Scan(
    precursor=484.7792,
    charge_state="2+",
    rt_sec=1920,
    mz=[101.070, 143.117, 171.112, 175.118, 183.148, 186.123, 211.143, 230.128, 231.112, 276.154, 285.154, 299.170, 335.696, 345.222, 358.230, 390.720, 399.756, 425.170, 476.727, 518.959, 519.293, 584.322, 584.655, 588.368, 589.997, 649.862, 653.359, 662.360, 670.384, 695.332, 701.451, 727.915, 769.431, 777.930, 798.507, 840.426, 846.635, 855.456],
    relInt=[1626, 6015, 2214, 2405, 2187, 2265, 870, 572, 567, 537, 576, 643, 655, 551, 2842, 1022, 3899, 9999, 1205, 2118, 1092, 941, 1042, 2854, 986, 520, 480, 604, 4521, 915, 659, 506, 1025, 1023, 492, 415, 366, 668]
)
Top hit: IGQPDLLGR
Certainty: 98%
Other possibilities: -
Mods: none | Bond coverage: 5 of 8 | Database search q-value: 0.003 | Observed mass: 967.544 Da
Peaks accounted for:
101.070 → imm. Q
143.117 → a2
171.112 → b2
175.118 → y1
299.170 → b3
335.696 → y6²⁺
345.222 → y3
390.720 → y7-H2O²⁺
653.359 → y6-NH3
670.384 → y6
855.456 → y8

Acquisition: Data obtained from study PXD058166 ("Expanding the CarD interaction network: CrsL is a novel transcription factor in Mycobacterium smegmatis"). The sample under study is from Mycolicibacterium smegmatis. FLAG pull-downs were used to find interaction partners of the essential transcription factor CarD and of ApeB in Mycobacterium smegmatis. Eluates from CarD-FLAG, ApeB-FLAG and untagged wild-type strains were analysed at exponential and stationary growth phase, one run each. Experimental condition: material: cells; genotype: CarD-FLAG; treatment: anhydrotetracycline induction; dose: 1 ng/mL anhydrotetracycline; time: stationary phase (24 h); medium: Middlebrook 7H9 with 0.2% glycerol and 0.05% Tween 80; extract: anti-FLAG immunoprecipitation eluate. Proteolytic enzyme: trypsin. Precursors were fragmented using HCD; instrument: Orbitrap Fusion Lumos.